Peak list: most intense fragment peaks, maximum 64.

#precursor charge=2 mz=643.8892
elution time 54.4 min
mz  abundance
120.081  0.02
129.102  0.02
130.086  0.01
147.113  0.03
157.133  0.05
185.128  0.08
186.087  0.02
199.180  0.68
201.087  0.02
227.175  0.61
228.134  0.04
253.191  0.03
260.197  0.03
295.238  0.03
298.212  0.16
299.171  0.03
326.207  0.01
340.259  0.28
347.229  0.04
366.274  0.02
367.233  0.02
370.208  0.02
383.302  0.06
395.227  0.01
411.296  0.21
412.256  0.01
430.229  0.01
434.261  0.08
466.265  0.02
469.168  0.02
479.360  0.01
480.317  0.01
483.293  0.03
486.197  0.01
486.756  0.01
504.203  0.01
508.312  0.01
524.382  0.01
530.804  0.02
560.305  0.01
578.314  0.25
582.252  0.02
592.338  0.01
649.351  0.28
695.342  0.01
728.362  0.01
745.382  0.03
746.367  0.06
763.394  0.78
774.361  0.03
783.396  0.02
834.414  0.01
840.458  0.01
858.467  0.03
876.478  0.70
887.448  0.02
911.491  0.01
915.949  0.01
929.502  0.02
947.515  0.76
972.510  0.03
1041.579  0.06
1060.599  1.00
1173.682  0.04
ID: LILAINAGSSSLK
Certainty: 0.99
Monoisotopic mass: 1285.7606 Da
Precursor mass error: +2.6 ppm
Share of listed intensity explained: 92%
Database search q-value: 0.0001
Source protein: Acetate kinase (ackA, Q931P6)
Location: 4-16
Organism: Staphylococcus aureus
Stretches of unproven order: G8-S9
Peak labels:
147.11  y1
260.20  y2
347.23  y3
434.26  y4
578.31  y6
649.35  y7
763.39  y8
876.48  y9
947.52  y10
1060.60  y11
530.80  y11 2+
1173.68  y12
227.18  b2
340.26  b3
411.30  b4
524.38  b5
129.10  y1-H2O
130.09  y1-NH3
560.31  y6-H2O
745.38  y8-H2O
746.37  y8-NH3
858.47  y9-H2O
430.23  y9-NH3 2+
929.50  y10-H2O
199.18  a2
383.30  a4
157.13  LA-CO internal
185.13  LA internal
186.09  NA internal
228.13  IN internal
298.21  ILA internal
299.17  AIN internal
370.21  AINA internal
412.26  LAIN internal

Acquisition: Species sampled: Staphylococcus aureus. Recorded for this sample: extract: insoluble protein fraction, trypsin digest. Enzyme: trypsin. Spectra from Q Exactive.